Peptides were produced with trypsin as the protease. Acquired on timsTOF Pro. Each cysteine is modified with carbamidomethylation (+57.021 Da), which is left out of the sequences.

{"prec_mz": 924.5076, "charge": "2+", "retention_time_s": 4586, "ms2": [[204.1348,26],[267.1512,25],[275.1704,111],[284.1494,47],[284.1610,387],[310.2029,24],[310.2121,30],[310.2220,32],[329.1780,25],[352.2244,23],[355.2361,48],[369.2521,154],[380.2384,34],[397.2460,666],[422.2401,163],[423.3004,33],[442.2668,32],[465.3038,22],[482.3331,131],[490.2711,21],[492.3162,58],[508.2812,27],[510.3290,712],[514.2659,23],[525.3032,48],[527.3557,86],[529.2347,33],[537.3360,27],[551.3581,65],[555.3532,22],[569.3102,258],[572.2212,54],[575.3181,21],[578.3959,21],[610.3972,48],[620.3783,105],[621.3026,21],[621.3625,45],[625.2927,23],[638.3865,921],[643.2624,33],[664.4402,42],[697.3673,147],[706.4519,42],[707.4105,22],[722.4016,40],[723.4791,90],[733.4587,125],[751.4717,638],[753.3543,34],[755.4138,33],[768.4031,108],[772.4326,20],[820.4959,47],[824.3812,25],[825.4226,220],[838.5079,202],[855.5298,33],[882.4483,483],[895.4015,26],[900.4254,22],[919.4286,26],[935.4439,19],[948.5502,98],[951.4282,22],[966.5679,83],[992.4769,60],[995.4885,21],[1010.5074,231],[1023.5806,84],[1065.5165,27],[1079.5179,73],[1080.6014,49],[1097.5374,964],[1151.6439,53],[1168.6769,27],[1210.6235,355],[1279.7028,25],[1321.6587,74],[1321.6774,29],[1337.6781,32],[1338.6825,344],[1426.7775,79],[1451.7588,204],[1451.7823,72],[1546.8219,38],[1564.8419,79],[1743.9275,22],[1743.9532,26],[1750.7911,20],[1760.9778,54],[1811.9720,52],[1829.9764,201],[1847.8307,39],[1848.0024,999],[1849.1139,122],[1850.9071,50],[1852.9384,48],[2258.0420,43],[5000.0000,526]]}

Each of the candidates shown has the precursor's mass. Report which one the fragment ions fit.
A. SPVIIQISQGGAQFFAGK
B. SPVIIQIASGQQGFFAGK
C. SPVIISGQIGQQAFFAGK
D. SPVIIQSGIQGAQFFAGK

A, namely SPVIIQISQGGAQFFAGK.

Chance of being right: 99%
Annotated peaks:
mz,ion
204.13,y2
275.17,y3
284.16,b3
310.21,internal-PVI
355.24,internal-IIQ
369.25,a4
397.25,b4
422.24,y4
423.30,internal-PVII
442.27,internal-IQIS
482.33,a5
492.32,b5-H2O
510.33,b5
551.36,internal-PVIIQ
569.31,y5
610.40,a6
620.38,b6-H2O
621.36,b6-NH3
638.39,b6
664.44,internal-PVIIQI
697.37,y6
723.48,a7
733.46,b7-H2O
751.47,b7
768.40,y7
820.50,b8-H2O
825.42,y8
838.51,b8
882.45,y9
948.55,b9-H2O
966.57,b9
1010.51,y10
1023.58,b10
1079.52,y11-H2O
1080.60,b11
1097.54,y11
1151.64,b12
1210.62,y12
1279.70,b13
1321.66,y13-NH3
1338.68,y13
1426.78,b14
1451.76,y14
1564.84,y15
1743.95,y17-NH3
1760.98,y17
1848.00,parent